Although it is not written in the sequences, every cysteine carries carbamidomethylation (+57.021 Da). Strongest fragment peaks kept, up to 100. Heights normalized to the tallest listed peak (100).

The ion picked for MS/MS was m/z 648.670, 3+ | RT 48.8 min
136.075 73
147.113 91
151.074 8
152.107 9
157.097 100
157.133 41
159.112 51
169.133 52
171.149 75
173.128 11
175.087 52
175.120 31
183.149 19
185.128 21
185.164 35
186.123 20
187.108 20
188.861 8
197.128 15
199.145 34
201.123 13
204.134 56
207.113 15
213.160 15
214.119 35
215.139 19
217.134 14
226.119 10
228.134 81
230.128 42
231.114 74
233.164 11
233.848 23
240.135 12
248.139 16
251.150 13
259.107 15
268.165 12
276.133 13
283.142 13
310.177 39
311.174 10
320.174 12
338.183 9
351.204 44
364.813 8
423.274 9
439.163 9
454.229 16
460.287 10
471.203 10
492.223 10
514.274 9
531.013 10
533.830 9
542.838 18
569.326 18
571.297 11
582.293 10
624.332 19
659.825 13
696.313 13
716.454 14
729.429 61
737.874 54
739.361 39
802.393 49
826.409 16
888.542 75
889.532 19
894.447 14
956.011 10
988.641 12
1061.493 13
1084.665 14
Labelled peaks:
- b1, 157.097
- y1, 147.113
- b2, 228.134
- imm Y, 136.075
- y2, 204.134
- y12²⁺, 737.874
- y13²⁺, 802.393
- y3, 351.204
- y2-H2O, 186.123
- y2-NH3, 187.108
- y15²⁺, 894.447
- y10²⁺, 659.825
- y8, 1061.493
- y4, 514.274
Top candidate: [+43.0058]-LALEGVEKERDFYFGK (confidence 0.99)
Elemental formula: C89H134N22O27; Taxon: Homo sapiens

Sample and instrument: The sample was obtained from Homo sapiens. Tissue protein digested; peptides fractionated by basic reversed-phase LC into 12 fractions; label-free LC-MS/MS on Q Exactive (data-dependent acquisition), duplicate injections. Cleavage enzyme: trypsin. Method used for fragmentation: HCD.